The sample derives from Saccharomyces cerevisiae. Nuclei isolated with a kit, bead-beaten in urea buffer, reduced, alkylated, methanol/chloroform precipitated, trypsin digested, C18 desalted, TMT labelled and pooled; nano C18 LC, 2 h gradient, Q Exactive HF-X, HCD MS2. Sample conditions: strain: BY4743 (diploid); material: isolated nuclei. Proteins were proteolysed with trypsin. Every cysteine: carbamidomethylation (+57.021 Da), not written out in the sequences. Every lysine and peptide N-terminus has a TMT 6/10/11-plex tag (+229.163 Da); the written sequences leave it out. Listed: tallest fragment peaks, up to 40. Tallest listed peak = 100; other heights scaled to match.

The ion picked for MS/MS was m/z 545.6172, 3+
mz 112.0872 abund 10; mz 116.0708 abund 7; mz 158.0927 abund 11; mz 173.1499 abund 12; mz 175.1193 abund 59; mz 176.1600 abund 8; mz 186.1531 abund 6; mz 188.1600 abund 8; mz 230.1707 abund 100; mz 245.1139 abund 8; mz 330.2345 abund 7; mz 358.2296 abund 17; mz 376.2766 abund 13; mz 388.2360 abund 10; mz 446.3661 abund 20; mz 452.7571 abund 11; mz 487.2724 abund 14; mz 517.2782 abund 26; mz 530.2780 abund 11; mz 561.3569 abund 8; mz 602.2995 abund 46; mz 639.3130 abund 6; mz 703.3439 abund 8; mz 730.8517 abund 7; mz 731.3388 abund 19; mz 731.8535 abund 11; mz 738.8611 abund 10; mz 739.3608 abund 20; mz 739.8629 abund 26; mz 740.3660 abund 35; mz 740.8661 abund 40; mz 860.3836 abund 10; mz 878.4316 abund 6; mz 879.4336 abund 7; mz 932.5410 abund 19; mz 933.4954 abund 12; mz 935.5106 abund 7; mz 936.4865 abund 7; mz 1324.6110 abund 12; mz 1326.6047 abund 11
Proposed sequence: QEDEENKER
How sure: confident, 99%
Elemental formula: C61[13C]8H113N17[15N]2O26
Calculated mass: 1633.8313 Da
Error: -0.9 ppm
Intensity explained: 52%
Bond coverage: 6 of 8
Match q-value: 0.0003
Protein match: Valine amino-acid permease (BAP3, P41815)
Location: 581-589
Protein's organism: Saccharomyces cerevisiae
Neutral mass: 1633.830 Da
Residues the ladder does not order: N6-E8
Identified fragments:
230.1707,whole tag
175.1193,y1
602.2995,b3
517.2782,y6^2
731.3388,b4
358.2296,b1
487.2724,b2
158.0927,y1-17
452.7571,y5^2
112.0872,R-17 immonium
860.3836,b5
388.2360,y4^2
703.3439,a4
330.2345,a1
639.3130,y8^2